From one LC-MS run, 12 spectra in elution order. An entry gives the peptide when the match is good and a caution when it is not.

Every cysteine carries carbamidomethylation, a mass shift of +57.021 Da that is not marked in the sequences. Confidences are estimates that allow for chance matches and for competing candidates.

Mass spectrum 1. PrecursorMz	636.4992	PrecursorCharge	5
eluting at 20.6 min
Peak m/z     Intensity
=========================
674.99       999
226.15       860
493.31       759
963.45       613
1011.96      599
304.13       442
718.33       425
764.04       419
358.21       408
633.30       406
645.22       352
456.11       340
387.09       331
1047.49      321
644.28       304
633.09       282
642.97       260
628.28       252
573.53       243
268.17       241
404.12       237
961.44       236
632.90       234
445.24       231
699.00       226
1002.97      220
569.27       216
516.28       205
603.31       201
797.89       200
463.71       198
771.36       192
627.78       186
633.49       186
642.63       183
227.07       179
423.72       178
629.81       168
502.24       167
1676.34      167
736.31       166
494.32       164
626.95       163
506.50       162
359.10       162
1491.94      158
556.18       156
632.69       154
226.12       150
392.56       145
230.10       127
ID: QDCCVPKPVAPPSSCKEIYDKDSASPNK selected as M+1, 90%
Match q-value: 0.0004; Source protein: Fibrinogen C-terminal domain-containing protein (PMEA_00017682, A0AAU9X4E8); Protein positions: 43-70
Marked peaks: internal-PK 226.15 | b2-NH3 227.07 | internal-PVA 268.17 | y3 358.21 | b3-NH3 387.09 | b3 404.12 | y8^2 423.72 | y4 445.24 | internal-PKPVA 493.31 | y5 516.28 | b10-H2O^2 569.27 | y6 603.31 | precursor-H2O^5 632.69 | precursor-NH3^5 632.90 | y17^3 642.63 | y17^3+i 642.97 | b5-H2O 645.22 | y18^3 674.99 | y7 718.33 | y21^3 764.04 | y9 961.44 | y17^2 963.45 | y18-H2O^2 1002.97 | y18^2 1011.96 | y19^2 1047.49

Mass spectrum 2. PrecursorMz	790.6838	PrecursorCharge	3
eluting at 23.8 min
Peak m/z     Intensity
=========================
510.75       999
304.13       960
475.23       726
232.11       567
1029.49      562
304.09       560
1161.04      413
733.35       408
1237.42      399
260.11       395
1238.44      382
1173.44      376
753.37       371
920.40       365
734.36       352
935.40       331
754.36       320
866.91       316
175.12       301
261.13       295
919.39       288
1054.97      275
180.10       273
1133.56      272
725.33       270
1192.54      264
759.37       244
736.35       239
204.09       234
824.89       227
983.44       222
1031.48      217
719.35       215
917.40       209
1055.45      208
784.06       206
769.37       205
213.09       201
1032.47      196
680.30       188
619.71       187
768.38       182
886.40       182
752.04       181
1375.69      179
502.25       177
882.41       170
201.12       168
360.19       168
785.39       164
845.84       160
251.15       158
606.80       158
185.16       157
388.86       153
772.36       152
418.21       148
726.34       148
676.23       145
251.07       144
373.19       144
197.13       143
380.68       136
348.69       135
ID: CVLKEECPCYFEGKEYEK selected as M+2, 99%
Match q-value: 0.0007
Marked peaks: a2 232.11 | b4^2 251.15 | b2 260.11 | y5^2 348.69 | b3 373.19 | y11^2 725.33 | y6-NH3 736.35 | y6 753.37 | b6 759.37 | y7 882.41 | b7 919.39 | b7+i 920.40 | y8 1029.49 | y16^2 1054.97 | y9 1192.54

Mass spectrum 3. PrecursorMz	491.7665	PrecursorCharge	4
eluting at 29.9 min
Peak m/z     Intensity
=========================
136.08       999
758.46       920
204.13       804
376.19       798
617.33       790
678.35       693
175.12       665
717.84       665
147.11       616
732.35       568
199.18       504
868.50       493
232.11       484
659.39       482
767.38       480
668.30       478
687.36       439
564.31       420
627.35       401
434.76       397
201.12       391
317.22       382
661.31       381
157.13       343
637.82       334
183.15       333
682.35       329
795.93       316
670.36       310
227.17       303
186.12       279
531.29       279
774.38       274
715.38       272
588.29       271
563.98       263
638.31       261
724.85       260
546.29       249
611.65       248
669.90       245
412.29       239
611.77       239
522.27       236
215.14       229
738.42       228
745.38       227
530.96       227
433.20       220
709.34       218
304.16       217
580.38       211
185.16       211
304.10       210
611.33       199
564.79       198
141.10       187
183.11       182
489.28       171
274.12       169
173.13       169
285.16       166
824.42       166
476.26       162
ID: LCVDHENVRPDLVVLGK selected as M+1, 99%
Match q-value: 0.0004
Marked peaks: y1 147.11 | y2-H2O 186.12 | y2 204.13 | b2 274.12 | y3 317.22 | y14^3 530.96 | y14^3+i 531.29 | y15^3 563.98 | y16^3 617.33 | b11^2 668.30 | y12^2 669.90 | b12^2 724.85 | y13^2 738.42 | b13^2 774.38 | y14^2 795.93

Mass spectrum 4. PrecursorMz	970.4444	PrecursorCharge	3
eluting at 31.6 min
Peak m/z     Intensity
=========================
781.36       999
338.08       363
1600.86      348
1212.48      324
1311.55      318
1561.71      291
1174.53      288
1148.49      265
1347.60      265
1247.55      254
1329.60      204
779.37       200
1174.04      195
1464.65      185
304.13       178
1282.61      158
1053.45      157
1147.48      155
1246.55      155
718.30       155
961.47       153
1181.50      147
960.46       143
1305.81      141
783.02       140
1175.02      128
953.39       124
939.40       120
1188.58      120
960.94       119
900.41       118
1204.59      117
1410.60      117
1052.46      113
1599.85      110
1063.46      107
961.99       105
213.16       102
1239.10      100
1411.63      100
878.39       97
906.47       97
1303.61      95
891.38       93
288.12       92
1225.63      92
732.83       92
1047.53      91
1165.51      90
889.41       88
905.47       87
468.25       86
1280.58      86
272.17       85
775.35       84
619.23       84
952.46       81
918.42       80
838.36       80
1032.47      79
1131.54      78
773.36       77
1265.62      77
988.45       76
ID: SCSFHVTVNDVTPPSVQNCPASFSDR selected as M+1, 99%
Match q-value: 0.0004; Source protein: Hemicentin-1 (PMEA_00007633, A0AAU9WLB4); Protein positions: 2155-2180
Marked peaks: b5 619.23 | b6 718.30 | y13^2 732.83 | y7 779.37 | y14^2 781.36 | b8-H2O 900.41 | b8 918.42 | y8 939.40 | b9 1032.47 | y9 1053.45 | b10 1147.48 | b10+i 1148.49 | y10 1181.50 | b11 1246.55 | b11+i 1247.55 | y11 1280.58 | b12-H2O 1329.60 | b12 1347.60 | y13 1464.65 | y14 1561.71

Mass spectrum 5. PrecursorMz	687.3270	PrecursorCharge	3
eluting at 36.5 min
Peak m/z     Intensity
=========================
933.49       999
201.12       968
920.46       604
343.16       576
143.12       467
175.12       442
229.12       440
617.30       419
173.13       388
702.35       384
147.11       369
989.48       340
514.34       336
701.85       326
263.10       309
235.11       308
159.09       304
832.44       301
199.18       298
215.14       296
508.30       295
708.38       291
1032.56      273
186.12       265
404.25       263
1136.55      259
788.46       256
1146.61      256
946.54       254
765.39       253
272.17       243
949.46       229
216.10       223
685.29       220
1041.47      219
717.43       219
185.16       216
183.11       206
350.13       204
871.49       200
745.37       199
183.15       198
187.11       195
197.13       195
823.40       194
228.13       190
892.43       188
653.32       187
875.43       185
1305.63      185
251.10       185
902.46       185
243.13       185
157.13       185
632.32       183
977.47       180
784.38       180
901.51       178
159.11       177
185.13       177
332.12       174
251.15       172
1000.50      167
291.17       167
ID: FDSLFDYGNELEDPKAAK selected as M+1, 60%; or another sequence or form, 40%
Marked peaks: y1 147.11 | y2-NH3 201.12 | a2 235.11 | b2 263.10 | b3-H2O 332.12 | b3 350.13 | y5 514.34 | y8 871.49

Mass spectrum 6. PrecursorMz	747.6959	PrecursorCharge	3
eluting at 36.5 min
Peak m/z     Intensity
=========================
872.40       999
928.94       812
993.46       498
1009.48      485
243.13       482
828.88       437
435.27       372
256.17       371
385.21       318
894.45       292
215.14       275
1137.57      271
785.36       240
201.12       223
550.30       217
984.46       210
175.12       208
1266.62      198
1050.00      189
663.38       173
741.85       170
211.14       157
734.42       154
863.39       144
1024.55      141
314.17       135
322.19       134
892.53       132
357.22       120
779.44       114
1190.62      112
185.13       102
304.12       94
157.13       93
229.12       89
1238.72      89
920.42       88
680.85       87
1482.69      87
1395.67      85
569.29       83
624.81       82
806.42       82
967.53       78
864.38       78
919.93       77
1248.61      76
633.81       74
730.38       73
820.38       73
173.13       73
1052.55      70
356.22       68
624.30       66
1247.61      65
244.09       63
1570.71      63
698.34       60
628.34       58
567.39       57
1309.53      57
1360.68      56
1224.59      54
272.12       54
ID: none found

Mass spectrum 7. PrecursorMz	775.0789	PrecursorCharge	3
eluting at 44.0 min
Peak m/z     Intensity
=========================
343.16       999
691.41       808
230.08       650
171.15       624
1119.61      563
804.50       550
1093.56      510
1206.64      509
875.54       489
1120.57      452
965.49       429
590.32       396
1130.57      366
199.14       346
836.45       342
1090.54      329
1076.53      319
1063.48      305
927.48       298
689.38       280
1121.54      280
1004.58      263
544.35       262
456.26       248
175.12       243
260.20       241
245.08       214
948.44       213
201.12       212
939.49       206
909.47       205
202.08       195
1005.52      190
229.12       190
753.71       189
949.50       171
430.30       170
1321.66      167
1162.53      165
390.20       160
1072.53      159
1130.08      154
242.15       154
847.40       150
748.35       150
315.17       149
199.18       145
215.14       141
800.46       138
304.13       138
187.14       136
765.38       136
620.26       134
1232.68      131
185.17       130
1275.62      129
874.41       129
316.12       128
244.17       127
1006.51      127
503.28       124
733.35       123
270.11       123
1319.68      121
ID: VVDEKPTGTYLDEALFNGILK selected as M+1, 99%
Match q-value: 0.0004
Marked peaks: a2 171.15 | y3^2 187.14 | b2 199.14 | y2 260.20 | internal-DEA 316.12 | y4 430.30 | y5 544.35 | y12-H2O^2 689.38 | y6 691.41 | y7 804.50 | y8 875.54 | b9-H2O 909.47 | b9 927.48 | y9 1004.58 | b10-H2O 1072.53 | b10 1090.54 | y10 1119.61 | y11 1232.68

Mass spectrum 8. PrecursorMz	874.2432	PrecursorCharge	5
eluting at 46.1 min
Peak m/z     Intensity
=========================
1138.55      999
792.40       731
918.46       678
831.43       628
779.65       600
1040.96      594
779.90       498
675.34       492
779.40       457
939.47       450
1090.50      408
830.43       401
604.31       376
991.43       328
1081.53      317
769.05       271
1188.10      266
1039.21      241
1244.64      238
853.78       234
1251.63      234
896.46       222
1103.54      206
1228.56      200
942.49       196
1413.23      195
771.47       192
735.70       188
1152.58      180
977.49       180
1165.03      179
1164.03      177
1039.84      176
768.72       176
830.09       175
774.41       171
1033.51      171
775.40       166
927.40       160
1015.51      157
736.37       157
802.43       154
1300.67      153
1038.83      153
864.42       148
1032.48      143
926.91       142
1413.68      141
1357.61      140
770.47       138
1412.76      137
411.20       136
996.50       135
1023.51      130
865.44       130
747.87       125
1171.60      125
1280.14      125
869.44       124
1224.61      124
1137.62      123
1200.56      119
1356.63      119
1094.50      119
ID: KHEAFESDLAAHQDRVEQIVAIAQELNALGYSGVASVNER selected as M+2, 85%; or another sequence or form, 15%
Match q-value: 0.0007
Marked peaks: y5 604.31 | y6 675.34 | b19^3 735.70 | b20^3 768.72 | b20^3+i 769.05 | y7 774.41 | y15^2 775.40 | b21^3 792.40 | b22^3 830.09 | b22^3+i 830.43 | y8 831.43 | b23^3 853.78 | b24^3 896.46 | y9 918.46 | b8-NH3 927.40 | y18^2 939.47 | y10 1081.53 | y22^2 1137.62 | y11 1138.55 | b20^2 1152.58 | b21^2 1188.10 | b22^2 1244.64 | y12 1251.63 | b23^2 1280.14 | y36^3 1300.67

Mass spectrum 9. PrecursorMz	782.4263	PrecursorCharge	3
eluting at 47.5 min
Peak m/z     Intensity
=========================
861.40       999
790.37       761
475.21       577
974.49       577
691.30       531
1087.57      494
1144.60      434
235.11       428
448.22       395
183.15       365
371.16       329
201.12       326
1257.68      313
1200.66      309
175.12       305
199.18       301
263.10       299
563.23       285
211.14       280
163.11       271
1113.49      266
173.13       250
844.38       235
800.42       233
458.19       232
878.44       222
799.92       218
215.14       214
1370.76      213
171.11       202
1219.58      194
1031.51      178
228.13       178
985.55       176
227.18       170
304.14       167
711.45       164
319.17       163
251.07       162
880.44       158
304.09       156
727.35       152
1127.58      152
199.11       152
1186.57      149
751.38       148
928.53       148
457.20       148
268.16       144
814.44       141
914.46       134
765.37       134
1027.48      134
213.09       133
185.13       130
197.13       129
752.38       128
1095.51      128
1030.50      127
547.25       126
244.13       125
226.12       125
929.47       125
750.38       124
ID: DFLNGIAGDKIILIAVQDEGSR selected as M+1, 99%
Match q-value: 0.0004
Marked peaks: internal-GI 171.11 | y1 175.12 | internal-IA 185.13 | internal-II-CO 199.18 | internal-II 227.18 | internal-LN 228.13 | a2 235.11 | internal-DK 244.13 | b2 263.10 | y3 319.17 | y4 448.22 | b5 547.25 | y5 563.23 | y6 691.30 | y7 790.37 | y8-NH3 844.38 | y8 861.40 | y9 974.49 | b10 1031.51 | y10 1087.57 | b11-NH3 1127.58 | b11 1144.60 | y11 1200.66 | b12 1257.68 | b13 1370.76

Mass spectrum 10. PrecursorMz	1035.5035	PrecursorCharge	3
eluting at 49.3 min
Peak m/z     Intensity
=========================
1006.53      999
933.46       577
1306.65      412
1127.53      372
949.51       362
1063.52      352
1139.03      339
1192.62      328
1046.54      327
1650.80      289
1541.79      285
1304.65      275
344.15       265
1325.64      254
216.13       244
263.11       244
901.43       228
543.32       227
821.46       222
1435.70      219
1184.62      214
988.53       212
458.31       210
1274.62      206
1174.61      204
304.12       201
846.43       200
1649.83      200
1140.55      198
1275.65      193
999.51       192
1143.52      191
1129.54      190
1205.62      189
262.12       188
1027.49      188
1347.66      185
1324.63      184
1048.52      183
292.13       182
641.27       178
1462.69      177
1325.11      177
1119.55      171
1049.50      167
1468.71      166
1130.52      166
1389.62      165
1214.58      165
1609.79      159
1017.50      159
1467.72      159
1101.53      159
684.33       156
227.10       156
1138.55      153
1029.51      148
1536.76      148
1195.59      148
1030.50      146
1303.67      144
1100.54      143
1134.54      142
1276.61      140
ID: VAPFVSHYFANAYSLENWGGATFDVALR selected as M+2, 70%; or VAPFVSHYFAN[Deamidated]AYSLENWGGATFDVALR selected as M+1, 20%
The extra dalton could be deamidation or an isotope peak.
Marked peaks, assuming the first: y4 458.31 | y7 821.46 | y9 949.51 | y10-H2O 988.53 | y10 1006.53 | b9-H2O 1030.50 | b9 1048.52 | y20^2 1101.53 | b10 1119.55 | y11-H2O 1174.61 | y11 1192.62 | b12 1304.65 | y12 1306.65 | y13 1435.70 | b13 1467.72 | b14-H2O 1536.76 | b15-H2O 1649.83 | b15-NH3 1650.80

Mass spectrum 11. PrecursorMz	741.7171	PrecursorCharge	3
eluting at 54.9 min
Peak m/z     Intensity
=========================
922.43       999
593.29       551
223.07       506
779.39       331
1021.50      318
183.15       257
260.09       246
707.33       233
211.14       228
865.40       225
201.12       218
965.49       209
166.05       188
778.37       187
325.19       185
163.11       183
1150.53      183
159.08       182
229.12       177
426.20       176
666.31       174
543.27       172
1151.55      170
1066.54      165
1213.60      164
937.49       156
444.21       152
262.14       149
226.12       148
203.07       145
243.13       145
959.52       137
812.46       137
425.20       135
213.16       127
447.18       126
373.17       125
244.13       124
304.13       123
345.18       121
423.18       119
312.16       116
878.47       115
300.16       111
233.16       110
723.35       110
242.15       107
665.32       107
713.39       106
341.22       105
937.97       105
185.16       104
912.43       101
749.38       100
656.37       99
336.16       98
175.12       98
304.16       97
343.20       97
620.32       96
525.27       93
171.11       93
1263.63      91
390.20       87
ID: SDGLAVLGVFLEVGSANPAYDK selected as M+1, 99%
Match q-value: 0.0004
Marked peaks: internal-SA 159.08 | internal-GL 171.11 | internal-VL-CO 185.16 | internal-EV-CO 201.12 | b2 203.07 | internal-VL 213.16 | internal-EV 229.12 | internal-GLA 242.15 | internal-LE 243.13 | y2-H2O 244.13 | b3 260.09 | y2 262.14 | internal-GLAV 341.22 | a4 345.18 | b4 373.17 | internal-FLE 390.20 | b5-H2O 426.20 | b5 444.21 | b6-H2O 525.27 | b6 543.27 | y5 593.29 | y6 707.33 | b8 713.39 | y7 778.37 | b9 812.46 | y8 865.40 | y9 922.43 | b10 959.52 | y10 1021.50 | y11 1150.53 | y12 1263.63

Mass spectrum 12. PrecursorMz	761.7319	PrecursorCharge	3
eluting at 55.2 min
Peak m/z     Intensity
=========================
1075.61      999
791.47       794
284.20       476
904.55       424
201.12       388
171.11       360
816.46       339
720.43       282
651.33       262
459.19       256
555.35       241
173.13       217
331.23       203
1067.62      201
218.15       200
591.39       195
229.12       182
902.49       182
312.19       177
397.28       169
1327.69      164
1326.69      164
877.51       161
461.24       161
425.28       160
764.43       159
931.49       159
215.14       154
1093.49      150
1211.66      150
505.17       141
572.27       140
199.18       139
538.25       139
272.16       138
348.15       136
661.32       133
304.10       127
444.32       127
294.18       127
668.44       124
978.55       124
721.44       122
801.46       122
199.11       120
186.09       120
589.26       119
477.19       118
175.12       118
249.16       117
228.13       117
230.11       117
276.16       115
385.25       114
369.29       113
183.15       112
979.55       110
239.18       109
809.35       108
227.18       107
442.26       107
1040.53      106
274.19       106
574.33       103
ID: DLTQMYGVQGIPTLILFDEK selected as M+2, 99%
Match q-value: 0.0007; Source protein: Nucleoredoxin (pdam_00013998, A0A3M6TIK7); Protein positions: 244-263
Marked peaks: a2 201.12 | b2 229.12 | y2 276.16 | internal-IPT-H2O 294.18 | internal-IPT 312.19 | internal-IPTL 425.28 | y4 538.25 | b5 589.26 | y5 651.33 | y6 764.43 | b7 809.35 | y7 877.51 | y8 978.55 | y9 1075.61 | b10 1093.49

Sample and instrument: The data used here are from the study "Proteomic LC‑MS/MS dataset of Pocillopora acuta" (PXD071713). Sample source (organism): Pocillopora acuta. The study asks which coral proteins change at the onset of metamorphosis, from swimming planula to the metamorphosis-committed settler (stage 4). Pools of larvae from distinct brooding Pocillopora acuta parent colonies were sampled at both stages to consider maternal carry-over effects. The sample: material: whole larvae (pool of 10); time: stage 4 settler. The enzyme used for digestion was trypsin. Instrument: Q Exactive HF (fragmentation by HCD).